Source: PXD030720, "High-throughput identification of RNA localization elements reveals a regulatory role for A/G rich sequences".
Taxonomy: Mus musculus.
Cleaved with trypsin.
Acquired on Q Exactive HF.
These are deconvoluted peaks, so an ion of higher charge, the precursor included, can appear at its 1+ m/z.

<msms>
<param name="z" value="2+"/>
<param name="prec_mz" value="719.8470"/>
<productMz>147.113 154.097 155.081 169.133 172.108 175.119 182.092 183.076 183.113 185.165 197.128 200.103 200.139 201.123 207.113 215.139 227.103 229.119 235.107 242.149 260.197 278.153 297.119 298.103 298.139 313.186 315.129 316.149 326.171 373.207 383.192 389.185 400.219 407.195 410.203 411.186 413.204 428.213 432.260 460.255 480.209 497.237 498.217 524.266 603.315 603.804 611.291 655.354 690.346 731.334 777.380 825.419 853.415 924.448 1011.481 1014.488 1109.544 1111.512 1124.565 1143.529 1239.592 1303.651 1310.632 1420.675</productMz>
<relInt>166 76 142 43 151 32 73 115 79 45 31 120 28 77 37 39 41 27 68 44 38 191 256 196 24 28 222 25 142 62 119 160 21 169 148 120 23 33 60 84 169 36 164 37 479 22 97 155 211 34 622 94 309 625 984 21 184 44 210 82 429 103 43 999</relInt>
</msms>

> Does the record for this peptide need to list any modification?
No, nothing to report.

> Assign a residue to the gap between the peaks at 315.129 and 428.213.
The match is leucine or isoleucine (L/I): gap 113.084, residue mass 113.084.

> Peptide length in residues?
It has 13 residues.

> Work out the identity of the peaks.
147.11  y1 +K
278.15  y2 +M
407.20  y3 +E
603.32  y5 +PV
690.35  y6 +S
777.38  y7 +S
924.45  y8 +F
1011.48  y9 +S
1124.57  y10 +L
1239.59  y11 +D
1310.63  y12 +A
200.10  b2 +QA
315.13  b3 +D
428.21  b4 +L
389.19  y3-H2O
611.29  y11-H2O^2
182.09  b2-H2O
183.08  b2-NH3
297.12  b3-H2O
298.10  b3-NH3
410.20  b4-H2O
411.19  b4-NH3
497.24  b5-H2O
498.22  b5-NH3
731.33  b7-H2O
1014.49  b10-H2O
1143.53  b11-H2O
172.11  a2
400.22  a4
169.13  int PV-CO
183.11  int LS-H2O
197.13  int PV
201.12  int LS
207.11  int SF-CO
229.12  int DL
235.11  int SF
298.14  int DLS-H2O
316.15  int DLS
326.17  int PVE
413.20  int SPVE

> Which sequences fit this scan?
QADLSFSSPVEMK (0.99)

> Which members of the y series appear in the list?
y1, y2, y3, y5, y6, y7, y8, y9, y10, y11 and y12.

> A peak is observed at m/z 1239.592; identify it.
Ion: y11. m/z: 1239.592. Corresponds to the last 11 residues (DLSFSSPVEMK), charge 1+.

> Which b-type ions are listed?
b2, b3 and b4.

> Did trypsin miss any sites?
No missed cleavages.